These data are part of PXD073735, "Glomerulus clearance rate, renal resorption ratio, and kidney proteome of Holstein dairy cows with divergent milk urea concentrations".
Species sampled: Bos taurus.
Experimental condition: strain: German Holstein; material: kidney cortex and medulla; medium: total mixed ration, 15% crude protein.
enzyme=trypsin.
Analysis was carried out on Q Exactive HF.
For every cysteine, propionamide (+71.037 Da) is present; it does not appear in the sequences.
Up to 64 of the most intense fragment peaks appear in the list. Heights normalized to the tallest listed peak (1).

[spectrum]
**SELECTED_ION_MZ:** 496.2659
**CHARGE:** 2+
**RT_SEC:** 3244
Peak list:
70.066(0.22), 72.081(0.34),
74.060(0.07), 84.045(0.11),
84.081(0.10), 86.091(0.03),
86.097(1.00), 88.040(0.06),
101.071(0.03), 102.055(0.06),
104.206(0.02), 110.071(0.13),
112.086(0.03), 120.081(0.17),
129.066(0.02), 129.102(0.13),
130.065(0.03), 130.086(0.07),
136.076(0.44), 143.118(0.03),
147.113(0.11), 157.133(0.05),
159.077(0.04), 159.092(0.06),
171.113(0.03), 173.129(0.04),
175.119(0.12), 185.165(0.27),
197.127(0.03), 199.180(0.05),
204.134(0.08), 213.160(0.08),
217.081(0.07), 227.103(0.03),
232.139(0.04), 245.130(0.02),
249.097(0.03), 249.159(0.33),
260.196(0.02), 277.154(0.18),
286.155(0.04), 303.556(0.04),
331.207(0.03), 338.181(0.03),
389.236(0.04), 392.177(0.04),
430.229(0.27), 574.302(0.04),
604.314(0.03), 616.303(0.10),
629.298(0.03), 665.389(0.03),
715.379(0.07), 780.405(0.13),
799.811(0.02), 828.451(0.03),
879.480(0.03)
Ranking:
* YLVWPEGK (confident)
Theoretical neutral mass: 990.5175 Da; Precursor mass error: -0.2 ppm; Cleavages seen: 6 of 7; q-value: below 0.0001; Protein: Mannosyltransferase (ALG12, A5PJJ2); Taxon: Bos taurus; Order not fixed by the main ion series: P5-E6
Peak labels: 70.07 imm P, 72.08 imm V, 84.05 imm E-H2O, 84.08 imm K-NH3, 86.10 imm L/I, 102.06 imm E, 129.10 y1-H2O, 130.09 y1-NH3, 136.08 imm Y, 147.11 y1, 159.09 imm W, 185.17 internal-LV-CO, 204.13 y2, 213.16 internal-LV, 227.10 internal-PE, 249.16 a2, 277.15 b2, 286.16 internal-VW, 430.23 y4, 616.30 y5, 715.38 y6, 828.45 y7